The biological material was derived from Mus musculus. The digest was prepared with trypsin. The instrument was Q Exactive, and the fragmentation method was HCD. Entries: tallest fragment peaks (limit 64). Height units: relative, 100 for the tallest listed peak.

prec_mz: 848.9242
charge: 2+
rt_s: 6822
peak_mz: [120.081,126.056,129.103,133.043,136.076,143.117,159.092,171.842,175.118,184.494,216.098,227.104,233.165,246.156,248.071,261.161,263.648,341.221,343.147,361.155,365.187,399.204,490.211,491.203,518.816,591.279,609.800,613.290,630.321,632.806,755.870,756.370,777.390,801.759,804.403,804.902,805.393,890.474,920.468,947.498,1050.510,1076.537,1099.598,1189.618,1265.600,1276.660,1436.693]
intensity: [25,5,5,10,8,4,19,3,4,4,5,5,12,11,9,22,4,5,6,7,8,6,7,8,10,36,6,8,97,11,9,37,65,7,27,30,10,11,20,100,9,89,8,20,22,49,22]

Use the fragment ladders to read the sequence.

The neutral mass of the precursor (m/z 848.9242, 2+) is 1695.834 Da.

From the C-terminus, the y series, with water plus one proton (19.018) as its origin:
y1 175.118: +156.100 = R
y2 246.156: +71.038 = A
y ion 630.321: +384.165 = a gap (residues unknown)
y ion 777.390: +147.069 = F
y ion 890.474: +113.084 = L/I
y ion 947.498: +57.024 = G
y ion 1076.537: +129.039 = E
y ion 1189.618: +113.081 = L/I
y ion 1276.660: +87.042 = S
y ion 1436.693: +160.033 = C(+57.02)
MH+ - last y ion: 260.15 = a gap that could be F + L/I

From these steps alone: {260.15}C(+57.02)SLEGLF{384.165}AR. Any L could be I.

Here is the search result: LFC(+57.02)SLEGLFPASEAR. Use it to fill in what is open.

LF weighs 260.152, for the gap of 260.15.
PASE weighs 384.164, for the gap of 384.165.
The peptide's calculated mass is 1695.829 Da.

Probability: 0.99
Fragment annotation: 947.498 = y9 | 630.321 = y6 | 1076.537 = y10 | 777.390 = y7 | 1276.660 = y12 | 120.081 = imm. F | 261.161 = b2 | 1436.693 = y13 | 1189.618 = y11 | 233.165 = a2 | 890.474 = y8 | 246.156 = y2 | 133.043 = imm. C(cam) | 248.071 = int(C(+57.02)S) | 613.290 = y6-NH3 | 361.155 = int(C(+57.02)SL) | 490.211 = b4-H2O | 343.147 = int(C(+57.02)SL-H2O) | 175.118 = y1